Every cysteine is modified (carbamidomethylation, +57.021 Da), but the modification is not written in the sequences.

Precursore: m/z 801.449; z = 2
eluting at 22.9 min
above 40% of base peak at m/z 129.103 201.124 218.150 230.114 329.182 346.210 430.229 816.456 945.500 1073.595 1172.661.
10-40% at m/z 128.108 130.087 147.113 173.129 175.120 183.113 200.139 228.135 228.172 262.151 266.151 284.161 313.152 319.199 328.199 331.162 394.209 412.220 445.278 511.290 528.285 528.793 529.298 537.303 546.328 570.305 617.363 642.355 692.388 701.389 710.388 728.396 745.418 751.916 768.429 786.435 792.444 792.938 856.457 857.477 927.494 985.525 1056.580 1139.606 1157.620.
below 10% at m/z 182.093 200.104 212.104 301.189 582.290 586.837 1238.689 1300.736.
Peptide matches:
1) VTTQVKEAQATVQAK - 99%
Modifications: none | Formula: C68H120N20O24 | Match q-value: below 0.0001 | Neutral mass: 1600.883 Da
Assigned peaks: y10 = 1073.595, y9 = 945.500, y3-NH3 = 329.182, b2 = 201.124, internal TQ = 230.114, y1-H2O = 129.103, y2 = 218.150, b4 = 430.229, y8 = 816.456, y11 = 1172.661, y3 = 346.210, y13^2+ = 701.389, b5 = 529.298, b3-H2O = 284.161, y3-H2O = 328.199, y6 = 617.363, b4-H2O = 412.220, y1 = 147.113, a2 = 173.129, b14^2+ = 728.396, y4 = 445.278, y1-NH3 = 130.087, b2-H2O = 183.113, y5 = 546.328, y7 = 745.418, y2-H2O = 200.139, b10 = 1056.580, internal QV = 228.135, y14^2+ = 751.916, internal TTQ = 331.162, b11-H2O^2+ = 570.305, y9-H2O = 927.494, y12-NH3^2+ = 642.355, precursor-NH3^2+ = 792.938, b5-H2O = 511.290, b8 = 857.477, b7 = 786.435, y10^2+ = 537.303, b9 = 985.525, y13-H2O^2+ = 692.388, precursor-H2O^2+ = 792.444, b11 = 1157.620, b11-H2O = 1139.606, b7-H2O = 768.429, b10^2+ = 528.793, internal TTQ-H2O = 313.152, internal VK = 228.172, internal AQ = 200.104, b12-H2O = 1238.689, internal TQ-H2O = 212.104, y12 = 1300.736, y11^2+ = 586.837

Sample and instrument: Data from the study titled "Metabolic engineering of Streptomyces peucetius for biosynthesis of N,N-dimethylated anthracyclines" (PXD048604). The biological material was derived from Streptomyces peucetius subsp. caesius. Peptides were produced with trypsin as the protease. Peptides were fragmented with HCD and the spectra were recorded on Q Exactive HF.